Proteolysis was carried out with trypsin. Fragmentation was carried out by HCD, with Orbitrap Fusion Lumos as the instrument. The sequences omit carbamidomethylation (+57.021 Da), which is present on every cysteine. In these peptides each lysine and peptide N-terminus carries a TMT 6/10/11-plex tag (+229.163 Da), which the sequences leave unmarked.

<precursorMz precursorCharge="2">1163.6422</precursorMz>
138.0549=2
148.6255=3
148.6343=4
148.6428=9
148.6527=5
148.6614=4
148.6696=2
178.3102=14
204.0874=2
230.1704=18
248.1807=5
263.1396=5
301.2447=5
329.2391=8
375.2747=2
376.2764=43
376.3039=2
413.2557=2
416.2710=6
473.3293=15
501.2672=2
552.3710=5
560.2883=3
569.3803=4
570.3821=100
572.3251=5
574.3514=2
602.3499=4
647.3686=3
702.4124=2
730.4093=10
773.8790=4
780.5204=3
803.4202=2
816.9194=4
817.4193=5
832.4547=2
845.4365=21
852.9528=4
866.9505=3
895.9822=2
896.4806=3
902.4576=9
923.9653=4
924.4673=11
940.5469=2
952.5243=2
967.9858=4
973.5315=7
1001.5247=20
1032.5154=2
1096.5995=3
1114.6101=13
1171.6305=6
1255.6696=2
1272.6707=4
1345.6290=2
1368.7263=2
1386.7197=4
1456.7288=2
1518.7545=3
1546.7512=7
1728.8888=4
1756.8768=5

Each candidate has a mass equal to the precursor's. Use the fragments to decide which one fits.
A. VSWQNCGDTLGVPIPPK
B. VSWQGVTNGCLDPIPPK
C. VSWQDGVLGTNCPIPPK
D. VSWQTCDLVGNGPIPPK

Answer: C
Matched ions (b and y): 10 for A, 10 for B, 18 for C and 10 for D.

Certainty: 99%
Assigned peaks: 230.1704 [tag ion] | 301.2447 [a1+] | 329.2391 [b1+] | 376.2764 [y1+] | 416.2710 [b2+] | 473.3293 [y2+] | 552.3710 [y3-H2O+] | 570.3821 [y3+] | 574.3514 [a3+] | 602.3499 [b3+] | 702.4124 [a4+] | 730.4093 [b4+] | 780.5204 [y5+] | 845.4365 [b5+] | 902.4576 [b6+] | 940.5469 [y6+] | 973.5315 [a7+] | 1001.5247 [b7+] | 1096.5995 [b8-H2O+] | 1114.6101 [b8+] | 1171.6305 [b9+] | 1272.6707 [b10+] | 1386.7197 [b11+] | 1518.7545 [a12+] | 1546.7512 [b12+] | 1728.8888 [a14+] | 1756.8768 [b14+]